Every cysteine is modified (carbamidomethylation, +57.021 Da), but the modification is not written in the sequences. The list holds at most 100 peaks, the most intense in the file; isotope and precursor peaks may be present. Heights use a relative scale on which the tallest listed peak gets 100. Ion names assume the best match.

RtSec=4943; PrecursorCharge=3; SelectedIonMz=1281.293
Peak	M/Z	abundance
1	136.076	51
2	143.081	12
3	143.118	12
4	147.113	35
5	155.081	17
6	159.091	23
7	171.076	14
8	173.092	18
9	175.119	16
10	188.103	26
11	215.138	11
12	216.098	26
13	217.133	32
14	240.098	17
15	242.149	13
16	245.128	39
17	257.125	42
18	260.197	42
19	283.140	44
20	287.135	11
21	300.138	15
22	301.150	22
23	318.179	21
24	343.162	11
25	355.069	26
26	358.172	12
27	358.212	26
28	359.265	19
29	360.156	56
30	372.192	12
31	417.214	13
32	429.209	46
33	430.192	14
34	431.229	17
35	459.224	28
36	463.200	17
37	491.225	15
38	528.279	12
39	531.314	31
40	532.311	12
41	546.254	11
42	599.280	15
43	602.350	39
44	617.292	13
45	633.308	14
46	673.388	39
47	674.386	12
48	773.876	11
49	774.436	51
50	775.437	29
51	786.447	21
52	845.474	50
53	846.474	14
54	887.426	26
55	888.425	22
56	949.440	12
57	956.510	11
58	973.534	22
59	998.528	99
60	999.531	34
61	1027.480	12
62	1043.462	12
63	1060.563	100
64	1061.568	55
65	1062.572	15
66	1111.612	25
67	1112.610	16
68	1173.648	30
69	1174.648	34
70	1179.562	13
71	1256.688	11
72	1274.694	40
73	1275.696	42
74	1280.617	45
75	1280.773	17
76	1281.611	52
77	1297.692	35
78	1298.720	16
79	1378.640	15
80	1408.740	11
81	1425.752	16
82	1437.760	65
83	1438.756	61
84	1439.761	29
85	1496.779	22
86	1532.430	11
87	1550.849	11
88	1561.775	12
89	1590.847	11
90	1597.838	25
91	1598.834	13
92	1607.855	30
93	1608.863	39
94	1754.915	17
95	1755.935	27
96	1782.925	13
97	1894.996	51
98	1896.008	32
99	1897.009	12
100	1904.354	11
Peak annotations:
m/z 147.113: y1+
m/z 260.197: y2+
m/z 359.265: y3+
m/z 531.314: y5+
m/z 602.350: y6+
m/z 673.388: y7+
m/z 774.436: y8+
m/z 845.474: y9+
m/z 973.534: y10+
m/z 1060.563: y11+
m/z 1173.648: y12+
m/z 1274.694: y13+
m/z 1437.760: y14+
m/z 1550.849: y15+
m/z 1607.855: y16+
m/z 173.092: b2+
m/z 301.150: b3+
m/z 429.209: b4+
m/z 887.426: b8+
m/z 956.510: y10-NH3+
m/z 1256.688: y13-H2O+
m/z 1590.847: y16-NH3+
m/z 155.081: b2-H2O+
m/z 283.140: b3-H2O+
m/z 1027.480: b10-H2O+
m/z 143.081: AA internal
m/z 188.103: SQ-CO internal
m/z 215.138: TI internal
m/z 216.098: SQ internal
m/z 217.133: PF-CO internal
m/z 245.128: PF internal
m/z 257.125: QQ internal
m/z 287.135: SQA internal
m/z 318.179: GLF internal
m/z 343.162: AGDV internal
m/z 358.172: TQQ internal
m/z 360.156: PFD internal
m/z 459.224: PFDV internal
m/z 546.254: PFDVS internal
m/z 617.292: PFDVSA internal
m/z 136.076: imm. Y
m/z 674.386: y7+ isotope
m/z 775.437: y8+ isotope
m/z 846.474: y9+ isotope
m/z 888.425: b8+ isotope
m/z 1061.568: y11+ isotope
m/z 1062.572: y11+ 2nd isotope
m/z 1174.648: y12+ isotope
m/z 1275.696: y13+ isotope
m/z 1438.756: y14+ isotope
m/z 1439.761: y14+ 2nd isotope
m/z 1608.863: y16+ isotope
Best match: ATQQPFDVSAFNASYSDSGLFGIYTISQATAAGDVIK via the M+1 peak (confidence 85%)
Theoretical neutral mass: 3839.8530 Da; Bonds covered: 19 of 36; Taxon: Homo sapiens; Residues whose order the peaks leave open: A1-T2, P5-V8, S9-F21, G33-D34

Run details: The biological material was derived from Homo sapiens. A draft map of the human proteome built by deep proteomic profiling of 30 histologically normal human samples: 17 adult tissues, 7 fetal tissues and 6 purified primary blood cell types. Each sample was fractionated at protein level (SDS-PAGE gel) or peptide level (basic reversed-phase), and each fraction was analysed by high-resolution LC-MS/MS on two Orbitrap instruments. Recorded for this sample: clinical group: histologically normal; time: fetal; material: heart; extract: SDS-PAGE gel protein fractionation; method: gel fractionation, LTQ Orbitrap Velos; fraction: 16. Enzyme used for proteolysis: trypsin. Ions fragmented via HCD.